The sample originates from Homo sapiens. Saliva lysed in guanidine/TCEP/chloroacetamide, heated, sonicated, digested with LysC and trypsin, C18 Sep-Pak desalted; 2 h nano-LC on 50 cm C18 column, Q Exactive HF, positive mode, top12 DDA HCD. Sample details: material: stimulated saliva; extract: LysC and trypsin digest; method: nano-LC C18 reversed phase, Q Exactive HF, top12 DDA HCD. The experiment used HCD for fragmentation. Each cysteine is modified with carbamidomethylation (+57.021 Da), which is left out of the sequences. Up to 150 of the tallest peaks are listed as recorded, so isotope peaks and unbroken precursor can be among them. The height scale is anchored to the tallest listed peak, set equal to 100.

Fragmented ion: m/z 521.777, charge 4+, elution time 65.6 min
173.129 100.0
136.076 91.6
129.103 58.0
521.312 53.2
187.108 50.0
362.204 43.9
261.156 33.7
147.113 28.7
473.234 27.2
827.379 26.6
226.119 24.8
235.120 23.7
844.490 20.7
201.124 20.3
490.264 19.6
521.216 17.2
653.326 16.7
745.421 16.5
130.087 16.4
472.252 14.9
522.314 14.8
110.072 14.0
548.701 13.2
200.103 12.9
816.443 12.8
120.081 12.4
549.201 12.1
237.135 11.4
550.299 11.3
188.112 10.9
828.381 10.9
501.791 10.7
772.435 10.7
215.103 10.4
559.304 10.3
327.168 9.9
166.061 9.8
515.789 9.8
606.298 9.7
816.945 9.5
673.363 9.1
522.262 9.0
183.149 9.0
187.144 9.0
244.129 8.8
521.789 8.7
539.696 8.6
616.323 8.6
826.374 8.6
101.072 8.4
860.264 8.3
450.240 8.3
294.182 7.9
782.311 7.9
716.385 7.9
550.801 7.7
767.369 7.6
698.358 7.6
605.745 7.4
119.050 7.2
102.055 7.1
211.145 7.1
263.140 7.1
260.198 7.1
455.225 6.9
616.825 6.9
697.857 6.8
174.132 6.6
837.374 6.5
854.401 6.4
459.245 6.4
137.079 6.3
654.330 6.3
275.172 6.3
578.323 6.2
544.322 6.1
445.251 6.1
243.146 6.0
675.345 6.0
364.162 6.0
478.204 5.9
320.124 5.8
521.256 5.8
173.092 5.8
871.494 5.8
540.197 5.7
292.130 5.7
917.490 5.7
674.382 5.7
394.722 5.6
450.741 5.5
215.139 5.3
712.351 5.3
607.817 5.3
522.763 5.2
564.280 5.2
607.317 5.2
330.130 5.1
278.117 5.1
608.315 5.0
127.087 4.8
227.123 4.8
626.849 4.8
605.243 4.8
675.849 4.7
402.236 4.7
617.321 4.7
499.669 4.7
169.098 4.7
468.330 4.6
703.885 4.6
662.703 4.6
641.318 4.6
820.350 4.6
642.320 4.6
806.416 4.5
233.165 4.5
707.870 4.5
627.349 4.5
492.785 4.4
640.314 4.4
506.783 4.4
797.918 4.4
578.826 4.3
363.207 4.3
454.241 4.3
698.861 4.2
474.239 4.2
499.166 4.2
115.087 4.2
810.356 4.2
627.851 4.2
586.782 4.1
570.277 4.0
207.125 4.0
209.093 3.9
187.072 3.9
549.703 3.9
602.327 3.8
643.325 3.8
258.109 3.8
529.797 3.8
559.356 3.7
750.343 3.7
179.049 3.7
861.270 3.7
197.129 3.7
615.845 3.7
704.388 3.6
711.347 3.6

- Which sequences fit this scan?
  SLPHENKPLTLSNYQTNK
Posterior probability: 99%

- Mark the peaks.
  101.072 = immonium Q, 102.055 = immonium E, 110.072 = immonium H, 129.103 = y1-H2O, 130.087 = y1-NH3, 136.076 = immonium Y, 137.079 = immonium Y isotope, 147.113 = y1, 173.092 = y3-NH3^2+, 173.129 = a2, 174.132 = a2 isotope, 183.149 = int LP-CO, 187.144 = int LT-CO, 197.129 = int LT-H2O, 201.124 = b2, 207.125 = int PH-CO, 211.145 = int LP, 215.139 = int LT, 235.120 = int PH, 243.146 = y2-H2O, 244.129 = y2-NH3, 261.156 = y2, 292.130 = int YQ, 327.168 = y5^2+, 362.204 = y3, 363.207 = y3 isotope, 364.162 = int PHE, 472.252 = y4-H2O, 473.234 = y4-NH3, 474.239 = y4-NH3 isotope, 478.204 = int PHEN, 490.264 = y4, 550.299 = b10-H2O^2+, 550.801 = b10-H2O^2+ isotope, 559.304 = b10^2+, 564.280 = b5, 606.298 = int PHENK, 615.845 = b11^2+, 653.326 = y5, 654.330 = y5 isotope, 703.885 = y12^2+, 704.388 = y12^2+ isotope, 707.870 = b13-NH3^2+, 716.385 = b13^2+, 750.343 = y6-NH3, 767.369 = y6, 797.918 = b14^2+, 806.416 = b7, 837.374 = y7-NH3, 854.401 = y7

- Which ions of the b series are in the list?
  b2, b5, b7, b10, b11, b13 and b14.

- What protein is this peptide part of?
  Cystatin-B (CSTB, P04080), residues 72 to 89.

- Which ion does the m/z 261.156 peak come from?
  The peak at m/z 261.156 belongs to y2, i.e. the last 2 residues (NK), charge 1+.

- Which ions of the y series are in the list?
  y1, y2, y3, y4, y5, y6, y7 and y12.